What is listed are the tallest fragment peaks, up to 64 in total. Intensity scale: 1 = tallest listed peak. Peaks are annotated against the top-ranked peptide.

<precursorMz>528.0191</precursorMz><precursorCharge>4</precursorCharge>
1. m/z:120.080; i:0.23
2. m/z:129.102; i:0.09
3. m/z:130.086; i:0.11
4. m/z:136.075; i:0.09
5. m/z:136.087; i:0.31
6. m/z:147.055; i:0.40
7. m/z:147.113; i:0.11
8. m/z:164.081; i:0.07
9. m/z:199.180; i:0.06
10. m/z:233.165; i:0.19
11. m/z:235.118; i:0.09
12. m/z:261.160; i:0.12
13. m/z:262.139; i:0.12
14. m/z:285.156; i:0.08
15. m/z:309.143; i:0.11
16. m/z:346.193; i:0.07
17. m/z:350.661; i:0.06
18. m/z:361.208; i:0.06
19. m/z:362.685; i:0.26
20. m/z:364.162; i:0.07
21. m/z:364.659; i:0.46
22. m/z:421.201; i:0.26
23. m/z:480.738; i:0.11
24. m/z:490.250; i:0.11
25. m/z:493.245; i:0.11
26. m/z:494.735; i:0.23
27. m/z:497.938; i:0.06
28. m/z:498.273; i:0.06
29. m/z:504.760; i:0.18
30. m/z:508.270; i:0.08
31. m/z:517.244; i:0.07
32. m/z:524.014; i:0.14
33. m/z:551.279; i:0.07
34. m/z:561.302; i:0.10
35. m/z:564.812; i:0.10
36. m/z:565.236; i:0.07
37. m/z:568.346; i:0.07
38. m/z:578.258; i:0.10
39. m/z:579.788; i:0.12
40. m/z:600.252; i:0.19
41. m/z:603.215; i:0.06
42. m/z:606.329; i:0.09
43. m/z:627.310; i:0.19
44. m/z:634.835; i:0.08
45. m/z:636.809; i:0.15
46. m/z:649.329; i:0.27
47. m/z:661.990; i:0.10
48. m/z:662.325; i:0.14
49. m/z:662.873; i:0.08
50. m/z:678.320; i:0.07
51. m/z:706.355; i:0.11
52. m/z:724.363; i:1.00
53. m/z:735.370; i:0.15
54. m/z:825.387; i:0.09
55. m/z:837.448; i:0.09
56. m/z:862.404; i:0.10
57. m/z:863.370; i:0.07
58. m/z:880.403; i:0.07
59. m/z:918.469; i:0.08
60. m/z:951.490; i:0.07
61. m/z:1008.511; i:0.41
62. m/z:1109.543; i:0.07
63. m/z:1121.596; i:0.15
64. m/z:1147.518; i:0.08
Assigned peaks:
120.080  imm F
129.102  y(1)-H2O
130.086  y(1)-NH3
136.087  a(1)
147.113  y(1)
164.081  b(1)
233.165  int LF-CO
235.118  int PH
261.160  int LF
262.139  y(2)
285.156  int IGN
361.208  y(3)
362.685  y(6)++
364.162  int PHE
364.659  b(6)++
421.201  b(7)++
490.250  y(4)
494.735  b(8)++
504.760  y(9)++
551.279  b(9)++
561.302  y(10)++
565.236  int PDSHQ
578.258  int PHEVD
579.788  b(10)++
600.252  b(5)
627.310  y(5)
634.835  y(11)++
636.809  b(11)++
649.329  y(17)+++
678.320  int PDSHQL
706.355  y(6)-H2O
724.363  y(6)
837.448  y(7)
951.490  y(8)
1008.511  y(9)
1121.596  y(10)
Best match: [Delta:H(2)C(2)]-HPDSHQLFIGNLPHEVDK - 70% or other - 30%
Observed mass: 2108.047 Da

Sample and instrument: The study covers Homo sapiens and Rattus norvegicus. Conditions of this sample: strain: H9c2; material: cardiomyoblast cells, GFP-Trap eluate gel band; genotype: overexpression of human EGFP-G3BP1 (adenovirus); dose: MOI 50; time: 24 h after transduction; medium: DMEM with 10% fetal bovine serum; extract: GFP-Trap pull-down, in-gel trypsin digest; fraction: gel bands a-b (~79 kDa doublet). Protease used: trypsin. Instrument = Orbitrap Fusion Lumos; fragmentation = HCD.